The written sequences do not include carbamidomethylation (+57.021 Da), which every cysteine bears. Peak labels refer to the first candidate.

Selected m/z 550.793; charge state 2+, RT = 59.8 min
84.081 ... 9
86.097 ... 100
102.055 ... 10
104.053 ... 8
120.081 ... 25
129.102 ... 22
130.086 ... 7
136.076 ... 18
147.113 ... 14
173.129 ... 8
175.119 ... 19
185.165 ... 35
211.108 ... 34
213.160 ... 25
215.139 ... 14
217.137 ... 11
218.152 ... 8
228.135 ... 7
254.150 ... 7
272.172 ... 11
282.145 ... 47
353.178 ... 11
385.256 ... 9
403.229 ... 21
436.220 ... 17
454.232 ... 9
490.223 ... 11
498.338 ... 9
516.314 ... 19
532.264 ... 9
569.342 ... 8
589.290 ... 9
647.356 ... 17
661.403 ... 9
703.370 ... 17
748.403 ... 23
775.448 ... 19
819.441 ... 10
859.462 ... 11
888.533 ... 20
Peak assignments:
K-17 immonium 84.081
L/I immonium 86.097
M immonium 104.053
y1-18 129.102
y1-17 130.086
y1 147.113
b2 211.108
y2 218.152
a3 254.150
b3 282.145
y4 403.229
b5-18 436.220
b5 454.232
y5 516.314
y6 647.356
y7 748.403
y8 819.441
Sequence: LN(-17.03)AATMLGQAK (confidence 65%)
Precursor neutral mass: 1099.571 Da

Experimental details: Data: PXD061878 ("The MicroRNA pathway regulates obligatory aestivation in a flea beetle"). The origin of the sample is Psylliodes chrysocephalus. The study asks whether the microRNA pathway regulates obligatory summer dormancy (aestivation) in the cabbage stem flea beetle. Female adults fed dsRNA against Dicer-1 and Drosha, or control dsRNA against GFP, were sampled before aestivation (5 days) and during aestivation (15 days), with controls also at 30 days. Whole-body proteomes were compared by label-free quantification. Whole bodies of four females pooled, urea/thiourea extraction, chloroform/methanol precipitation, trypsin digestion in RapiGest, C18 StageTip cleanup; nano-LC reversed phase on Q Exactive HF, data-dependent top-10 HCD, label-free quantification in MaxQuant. Conditions of this sample: material: whole body, adult females (pool of 4). The protease used was trypsin. These are HCD spectra.